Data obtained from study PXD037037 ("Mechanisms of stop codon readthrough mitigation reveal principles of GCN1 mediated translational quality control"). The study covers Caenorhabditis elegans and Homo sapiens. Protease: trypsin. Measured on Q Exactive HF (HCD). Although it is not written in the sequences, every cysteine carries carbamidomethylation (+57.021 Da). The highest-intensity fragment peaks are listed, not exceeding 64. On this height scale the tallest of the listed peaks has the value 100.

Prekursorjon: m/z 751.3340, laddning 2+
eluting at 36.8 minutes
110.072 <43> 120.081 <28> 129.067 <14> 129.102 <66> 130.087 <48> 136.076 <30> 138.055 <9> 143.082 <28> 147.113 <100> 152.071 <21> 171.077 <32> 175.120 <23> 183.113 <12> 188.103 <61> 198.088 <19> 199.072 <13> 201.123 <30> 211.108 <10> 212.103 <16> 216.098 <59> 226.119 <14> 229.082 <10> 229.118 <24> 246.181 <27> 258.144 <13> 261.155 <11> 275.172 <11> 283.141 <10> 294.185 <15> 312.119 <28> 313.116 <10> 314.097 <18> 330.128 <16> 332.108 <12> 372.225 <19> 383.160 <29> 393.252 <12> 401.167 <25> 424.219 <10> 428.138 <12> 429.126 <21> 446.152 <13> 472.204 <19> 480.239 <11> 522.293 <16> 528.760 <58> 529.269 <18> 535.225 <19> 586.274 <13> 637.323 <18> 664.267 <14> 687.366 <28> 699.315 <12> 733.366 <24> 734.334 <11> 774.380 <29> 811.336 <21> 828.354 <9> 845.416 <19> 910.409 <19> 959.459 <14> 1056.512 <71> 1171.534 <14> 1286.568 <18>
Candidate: NTDDPNAHDEFVK - 0.99
Modifications: none; Monoisotopic mass: 1500.6481 Da; Explained intensity: 60%; Backbone bonds with an ion: 11 of 12; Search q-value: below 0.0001; Taxon: Caenorhabditis elegans; Measured neutral mass: 1500.653 Da; Order taken from the database: N1-T2
Peak labels: 110.072 [imm(H)]; 120.081 [imm(F)]; 129.102 [y1-H2O]; 130.087 [y1-NH3]; 147.113 [y1]; 188.103 [a2]; 198.088 [b2-H2O]; 199.072 [b2-NH3]; 212.103 [internal-PN]; 216.098 [b2]; 246.181 [y2]; 283.141 [internal-PNA]; 313.116 [b3-H2O]; 314.097 [b3-NH3]; 332.108 [internal-TDD]; 393.252 [y3]; 428.138 [b4-H2O]; 429.126 [b4-NH3]; 446.152 [b4]; 522.293 [y4]; 528.760 [y9++]; 535.225 [internal-PNAHD]; 586.274 [y10++]; 637.323 [y5]; 664.267 [internal-PNAHDE]; 774.380 [y6]; 845.416 [y7]; 959.459 [y8]; 1056.512 [y9]; 1171.534 [y10]; 1286.568 [y11]